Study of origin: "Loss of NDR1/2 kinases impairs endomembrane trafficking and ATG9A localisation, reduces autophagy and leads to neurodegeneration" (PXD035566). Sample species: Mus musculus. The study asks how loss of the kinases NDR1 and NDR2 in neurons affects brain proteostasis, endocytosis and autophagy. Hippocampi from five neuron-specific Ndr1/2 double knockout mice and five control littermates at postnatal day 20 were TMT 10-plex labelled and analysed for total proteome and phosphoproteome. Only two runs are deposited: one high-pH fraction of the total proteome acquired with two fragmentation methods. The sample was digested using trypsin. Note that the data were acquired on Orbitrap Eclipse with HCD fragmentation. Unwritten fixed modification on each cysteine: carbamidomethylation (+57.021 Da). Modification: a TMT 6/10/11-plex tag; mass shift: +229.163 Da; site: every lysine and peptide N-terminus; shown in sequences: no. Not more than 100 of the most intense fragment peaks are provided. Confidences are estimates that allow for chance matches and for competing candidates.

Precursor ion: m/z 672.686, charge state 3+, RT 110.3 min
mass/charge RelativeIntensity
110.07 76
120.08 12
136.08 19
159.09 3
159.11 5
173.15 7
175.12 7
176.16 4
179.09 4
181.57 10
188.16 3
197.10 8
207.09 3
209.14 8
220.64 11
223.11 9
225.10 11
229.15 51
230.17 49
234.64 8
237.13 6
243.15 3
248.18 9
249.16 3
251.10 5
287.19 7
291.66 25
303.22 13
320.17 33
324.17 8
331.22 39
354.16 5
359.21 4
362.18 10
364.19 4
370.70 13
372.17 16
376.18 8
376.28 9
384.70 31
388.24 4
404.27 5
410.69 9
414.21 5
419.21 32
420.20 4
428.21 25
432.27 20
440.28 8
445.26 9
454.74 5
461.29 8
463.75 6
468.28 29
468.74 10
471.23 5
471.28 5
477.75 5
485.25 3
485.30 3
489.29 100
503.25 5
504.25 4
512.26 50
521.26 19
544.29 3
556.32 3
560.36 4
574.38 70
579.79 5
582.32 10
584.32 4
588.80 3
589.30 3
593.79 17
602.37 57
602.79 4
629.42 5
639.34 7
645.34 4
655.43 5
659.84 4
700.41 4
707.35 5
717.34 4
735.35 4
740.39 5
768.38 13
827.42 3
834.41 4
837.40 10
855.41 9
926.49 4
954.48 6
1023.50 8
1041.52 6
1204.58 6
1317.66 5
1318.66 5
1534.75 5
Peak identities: H immonium (110.07), F immonium (120.08), Y immonium (136.08), SH-CO internal (197.10), SH-H2O internal (207.09), HV-CO internal (209.14), SY-CO internal (223.11), SH internal (225.10), y2+ (229.15), tag ion (230.17), b2++ (234.64), HV internal (237.13), SY internal (251.10), b3++ (291.66), a1+ (303.22), b4++ (320.17), SHV internal (324.17), b1+ (331.22), FSH-H2O internal (354.16), SYL internal (364.19), FSH internal (372.17), b5-NH3++ (376.18), b5++ (384.70), b6-H2O++ (419.21), b6++ (428.21), a2+ (440.28), b2+ (468.28), b7-H2O++ (468.74), FSHV internal (471.23), b7++ (477.75), LFSH internal (485.25), b8-H2O++ (512.26), b8++ (521.26), b3+ (582.32), b9-H2O++ (593.79), b9++ (602.79), b4+ (639.34), a5+ (740.39), b5+ (768.38), a6+ (827.42), y15-H2O++ (834.41), b6-H2O+ (837.40), b6+ (855.41), a7+ (926.49), b7+ (954.48), b8-H2O+ (1023.50), b8+ (1041.52), b9+ (1204.58), b10+ (1317.66), b10+ isotope (1318.66), b12-NH3+ (1534.75)
Interpretation: THNGESVSYLFSHVPL
Estimated confidence: 99%
Lower-ranked matches: none
Mods: only the fixed ones
Monoisotopic mass: 2015.0315 Da
Intensity explained: 61%
Bonds covered: 11 of 15
Measured neutral mass: 2015.036 Da
Residues the ladder does not order: F11-V14, P15-L16